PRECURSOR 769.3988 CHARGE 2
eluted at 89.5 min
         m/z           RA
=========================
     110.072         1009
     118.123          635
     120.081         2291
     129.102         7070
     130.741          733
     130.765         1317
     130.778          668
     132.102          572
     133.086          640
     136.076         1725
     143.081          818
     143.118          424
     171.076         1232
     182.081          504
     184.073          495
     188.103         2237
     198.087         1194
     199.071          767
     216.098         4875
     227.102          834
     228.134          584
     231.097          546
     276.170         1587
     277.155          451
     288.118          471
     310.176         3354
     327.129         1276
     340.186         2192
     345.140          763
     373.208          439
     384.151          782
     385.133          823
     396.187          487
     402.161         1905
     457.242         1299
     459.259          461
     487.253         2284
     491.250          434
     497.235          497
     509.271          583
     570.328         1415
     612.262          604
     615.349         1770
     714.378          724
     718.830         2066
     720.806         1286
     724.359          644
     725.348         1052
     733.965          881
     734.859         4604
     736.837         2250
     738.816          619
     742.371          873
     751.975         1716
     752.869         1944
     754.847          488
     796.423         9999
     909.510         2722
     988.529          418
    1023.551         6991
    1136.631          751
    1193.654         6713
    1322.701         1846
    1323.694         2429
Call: NTEGINLPELFKY (0.99)
Chemical formula: C71H108N16O22 | Share of listed intensity explained: 67% | Bonds covered: 10 of 12 | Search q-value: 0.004 | Protein: DNA-directed RNA polymerase I subunit RPA1 (POLR1A, O95602) | Protein positions: 1579-1591 | Measured neutral mass: 1536.783 Da | Stretches of unproven order: N1-T2, P8-E9
Marked peaks: imm. F = 120.081, imm. Y = 136.076, y1 = 182.081, a2 = 188.103, b2-H2O = 198.087, b2-NH3 = 199.071, b2 = 216.098, int(PE) = 227.102, int(IN) = 228.134, int(TE) = 231.097, int(FK) = 276.170, int(TEG) = 288.118, y2 = 310.176, b3-H2O = 327.129, int(LPE) = 340.186, b3 = 345.140, b4-H2O = 384.151, b4-NH3 = 385.133, b4 = 402.161, y3 = 457.242, int(PELF) = 487.253, b5-H2O = 497.235, y4 = 570.328, b6-NH3 = 612.262, int(PELFK) = 615.349, a7 = 714.378, b7-H2O = 724.359, b7-NH3 = 725.348, b7 = 742.371, y6 = 796.423, y7 = 909.510, y8 = 1023.551, y9 = 1136.631, y10 = 1193.654, y11 = 1322.701, y11 M+1 = 1323.694

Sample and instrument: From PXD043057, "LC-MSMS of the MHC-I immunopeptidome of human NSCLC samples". Species sampled: Homo sapiens. The sample: material: lung tumor tissue; clinical group: non-small cell lung carcinoma; extract: MHC class I immunoprecipitation (W6/32), eluted peptides. Measurement was carried out with no protease digestion. The mass spectrometer used for acquisition was orbitrap.